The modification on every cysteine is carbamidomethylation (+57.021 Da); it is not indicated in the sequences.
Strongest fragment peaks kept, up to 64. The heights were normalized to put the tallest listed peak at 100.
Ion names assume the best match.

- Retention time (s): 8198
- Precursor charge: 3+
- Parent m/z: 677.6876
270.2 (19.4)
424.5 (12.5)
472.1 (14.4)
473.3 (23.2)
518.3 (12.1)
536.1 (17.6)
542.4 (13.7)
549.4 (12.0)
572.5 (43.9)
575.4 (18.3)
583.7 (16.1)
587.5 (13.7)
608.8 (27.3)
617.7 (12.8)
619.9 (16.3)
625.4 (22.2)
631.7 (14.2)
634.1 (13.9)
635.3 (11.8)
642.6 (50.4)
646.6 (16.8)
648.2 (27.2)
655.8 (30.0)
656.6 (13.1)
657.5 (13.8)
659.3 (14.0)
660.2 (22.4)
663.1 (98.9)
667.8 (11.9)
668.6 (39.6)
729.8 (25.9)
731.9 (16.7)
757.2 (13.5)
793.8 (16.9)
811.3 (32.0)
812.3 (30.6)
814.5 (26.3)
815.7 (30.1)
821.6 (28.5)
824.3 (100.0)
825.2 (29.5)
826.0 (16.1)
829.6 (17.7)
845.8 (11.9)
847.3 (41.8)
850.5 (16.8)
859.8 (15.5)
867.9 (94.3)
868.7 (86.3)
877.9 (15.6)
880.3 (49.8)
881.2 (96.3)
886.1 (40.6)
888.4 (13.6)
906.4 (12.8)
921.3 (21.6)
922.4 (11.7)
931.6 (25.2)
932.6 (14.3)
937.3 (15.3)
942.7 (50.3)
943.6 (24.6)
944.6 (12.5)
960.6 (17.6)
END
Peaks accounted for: 473.3 y4+, 536.1 y9++ or b10-H2O++, 572.5 y5+, 608.8 b11++, 729.8 b13++, 814.5 y7+, 847.3 b8+, 850.5 y14++, 886.1 y15++ or b16++, 942.7 y8+ or b17++
ID: TGTAEQMQIQQEIVNVLK at M+1
Certainty: tentative, 50%
Competing matches: TGTAEEMQIQQEIVNVLK (doubtful, 15%)
More than one sequence is compatible with the scan.

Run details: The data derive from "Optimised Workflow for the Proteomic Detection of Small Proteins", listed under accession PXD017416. Sample from Bacillus subtilis subsp. subtilis str. 168. The sample: strain: 168 trp+; material: cells; extract: Lys-C digest; method: LTQ Orbitrap Elite, CID. Fragmentation by CID. Fragment tolerance: 0.5 m/z.